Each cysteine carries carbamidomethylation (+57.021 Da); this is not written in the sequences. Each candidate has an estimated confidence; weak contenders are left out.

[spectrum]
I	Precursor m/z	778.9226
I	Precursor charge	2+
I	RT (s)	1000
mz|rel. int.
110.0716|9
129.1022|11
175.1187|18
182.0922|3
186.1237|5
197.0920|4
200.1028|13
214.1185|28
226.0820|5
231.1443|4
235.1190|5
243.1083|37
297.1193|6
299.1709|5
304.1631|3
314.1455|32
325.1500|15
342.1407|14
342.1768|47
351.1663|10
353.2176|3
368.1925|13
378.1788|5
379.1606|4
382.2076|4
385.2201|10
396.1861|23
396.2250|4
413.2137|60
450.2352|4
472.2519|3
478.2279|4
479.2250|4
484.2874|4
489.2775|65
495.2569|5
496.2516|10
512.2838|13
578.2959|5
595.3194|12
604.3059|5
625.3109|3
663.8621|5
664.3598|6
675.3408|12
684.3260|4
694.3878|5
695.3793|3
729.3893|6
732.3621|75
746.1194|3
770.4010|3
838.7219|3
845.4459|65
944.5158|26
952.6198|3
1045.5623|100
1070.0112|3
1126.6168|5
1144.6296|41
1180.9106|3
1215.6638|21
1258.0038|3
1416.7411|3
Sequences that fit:
1. VNQAVTVIGADGKER - very high, 99%
Calculated mass: 1555.8318 Da; Precursor error: -0.8 ppm; Share of listed intensity explained: 82%; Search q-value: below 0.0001; Observed mass: 1555.831 Da; Order not fixed by the main ion series: G12-K13
Fragment ions: 175.1187: y(1), 304.1631: y(2), 489.2775: y(4), 604.3059: y(5), 675.3408: y(6), 732.3621: y(7), 845.4459: y(8), 944.5158: y(9), 1045.5623: y(10), 1144.6296: y(11), 1215.6638: y(12), 729.3893: y(14)^2, 214.1185: b(2), 342.1768: b(3), 413.2137: b(4), 512.2838: b(5), 472.2519: y(4)-NH3, 1126.6168: y(11)-H2O, 197.0920: b(2)-NH3, 325.1500: b(3)-NH3, 396.1861: b(4)-NH3, 495.2569: b(5)-NH3, 595.3194: b(6)-H2O, 694.3878: b(7)-H2O, 186.1237: a(2), 385.2201: a(4), 484.2874: a(5), 200.1028: int(QA), 243.1083: int(NQ), 299.1709: int(QAV), 314.1455: int(NQA)

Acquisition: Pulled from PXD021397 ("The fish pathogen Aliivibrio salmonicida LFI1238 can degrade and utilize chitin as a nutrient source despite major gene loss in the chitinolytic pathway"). Sample source (organism): Aliivibrio salmonicida LFI1238. Recorded for this sample: strain: LFI1238; medium: minimal medium with 1% beta-chitin as sole carbon source; time: mid-exponential phase. Digestion of the proteins employed trypsin. These are HCD spectra acquired on Q Exactive.